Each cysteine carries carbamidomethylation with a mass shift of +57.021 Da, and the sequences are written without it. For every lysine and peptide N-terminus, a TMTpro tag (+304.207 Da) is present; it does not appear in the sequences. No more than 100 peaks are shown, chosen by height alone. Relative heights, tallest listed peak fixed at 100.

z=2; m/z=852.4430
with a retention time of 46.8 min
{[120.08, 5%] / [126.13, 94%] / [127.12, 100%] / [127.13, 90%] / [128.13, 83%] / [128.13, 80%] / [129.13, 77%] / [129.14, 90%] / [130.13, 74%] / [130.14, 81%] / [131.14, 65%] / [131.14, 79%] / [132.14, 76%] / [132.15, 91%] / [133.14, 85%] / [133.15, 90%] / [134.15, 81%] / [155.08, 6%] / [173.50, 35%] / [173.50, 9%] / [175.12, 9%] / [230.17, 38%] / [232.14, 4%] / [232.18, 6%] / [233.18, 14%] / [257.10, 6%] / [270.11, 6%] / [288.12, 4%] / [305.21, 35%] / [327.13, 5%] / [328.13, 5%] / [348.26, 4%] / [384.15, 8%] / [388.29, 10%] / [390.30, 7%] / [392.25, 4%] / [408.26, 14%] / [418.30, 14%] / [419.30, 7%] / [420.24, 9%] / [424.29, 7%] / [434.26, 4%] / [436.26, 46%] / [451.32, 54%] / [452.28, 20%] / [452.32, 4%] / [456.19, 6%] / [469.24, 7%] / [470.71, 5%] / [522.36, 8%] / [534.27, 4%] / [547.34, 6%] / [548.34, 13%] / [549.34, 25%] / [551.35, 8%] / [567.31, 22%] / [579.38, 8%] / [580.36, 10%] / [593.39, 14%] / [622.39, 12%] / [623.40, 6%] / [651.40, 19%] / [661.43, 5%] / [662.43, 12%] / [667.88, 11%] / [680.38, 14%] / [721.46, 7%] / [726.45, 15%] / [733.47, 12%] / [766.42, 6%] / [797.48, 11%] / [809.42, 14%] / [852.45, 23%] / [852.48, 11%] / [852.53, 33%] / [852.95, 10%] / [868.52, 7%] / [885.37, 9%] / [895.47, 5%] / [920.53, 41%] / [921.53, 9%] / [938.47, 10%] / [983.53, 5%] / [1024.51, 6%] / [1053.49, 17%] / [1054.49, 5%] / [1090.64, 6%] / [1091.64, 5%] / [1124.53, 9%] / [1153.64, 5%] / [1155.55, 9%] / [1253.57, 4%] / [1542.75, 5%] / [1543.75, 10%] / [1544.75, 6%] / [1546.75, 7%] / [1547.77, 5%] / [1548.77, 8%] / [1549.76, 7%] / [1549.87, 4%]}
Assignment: MLMEEDAEK, 99%
PTMs: only the fixed ones
Precursor mass error: -3.1 ppm
Bond coverage: 8 of 8
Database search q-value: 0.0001
Precursor neutral mass: 1702.871 Da
Residues the ladder does not order: none
Identified fragments:
m/z 126.13: reporter ion
m/z 127.12: reporter ion
m/z 127.13: reporter ion
m/z 128.13: reporter ion
m/z 128.13: reporter ion
m/z 129.13: reporter ion
m/z 129.14: reporter ion
m/z 130.13: reporter ion
m/z 130.14: reporter ion
m/z 131.14: reporter ion
m/z 131.14: reporter ion
m/z 132.14: reporter ion
m/z 132.15: reporter ion
m/z 133.14: reporter ion
m/z 133.15: reporter ion
m/z 134.15: reporter ion
m/z 305.21: tag ion
m/z 408.26: a1
m/z 436.26: b1
m/z 451.32: y1
m/z 452.32: y1 isotope
m/z 549.34: b2
m/z 580.36: y2
m/z 651.40: y3
m/z 680.38: b3
m/z 766.42: y4
m/z 809.42: b4
m/z 852.45: precursor++
m/z 852.95: precursor++ isotope
m/z 895.47: y5
m/z 938.47: b5
m/z 1024.51: y6
m/z 1053.49: b6
m/z 1054.49: b6 isotope
m/z 1124.53: b7
m/z 1155.55: y7
m/z 1253.57: b8

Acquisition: organism=Rattus norvegicus. Sample details: material: whole brain. Digested with trypsin. Instrument = Orbitrap Fusion; fragmentation = HCD.